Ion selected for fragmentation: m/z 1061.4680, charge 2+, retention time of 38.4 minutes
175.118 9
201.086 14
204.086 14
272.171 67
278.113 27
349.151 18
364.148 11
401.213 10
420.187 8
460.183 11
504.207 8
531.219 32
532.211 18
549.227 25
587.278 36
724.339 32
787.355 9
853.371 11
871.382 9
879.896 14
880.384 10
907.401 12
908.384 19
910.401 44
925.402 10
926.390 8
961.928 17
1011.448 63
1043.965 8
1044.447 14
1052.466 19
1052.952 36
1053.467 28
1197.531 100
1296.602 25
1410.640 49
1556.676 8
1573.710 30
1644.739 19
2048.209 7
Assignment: EAYNAYNVWTGEHGEEPR (99%)
Modifications: none; Molecular formula: C93H128N26O32; Precursor error: +1.2 ppm; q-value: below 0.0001; Source protein: Neprilysin-2-like (LOC103516775, A0A1S3DE08); Protein positions: 619-636; Taxon: Diaphorina citri; Residues the ladder does not order: E1-A2, G14-E15
Assigned peaks:
1197.531 → y10
272.171 → y2
1011.448 → y9
1410.640 → y12
910.401 → y8
587.278 → y5
1052.952 → parent-17^2+
724.339 → y6
531.219 → b5-18
1573.710 → y13
278.113 → internal YN
1296.602 → y11
549.227 → b5
1052.466 → parent-18^2+
1644.739 → y14
908.384 → b8-17
349.151 → internal AYN
532.211 → b5-17
201.086 → b2
879.896 → y15^2+
907.401 → b8-18
460.183 → b4-18
364.148 → b3
853.371 → y7
925.402 → b8
401.213 → y3
787.355 → y13^2+
175.118 → y1
871.382 → y15-17^2+
420.187 → internal AYNA
1556.676 → y13-17

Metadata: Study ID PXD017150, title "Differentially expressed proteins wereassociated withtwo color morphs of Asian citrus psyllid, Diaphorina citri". Sample from Diaphorina citri. Enzyme: trypsin. Instrument | Q Exactive.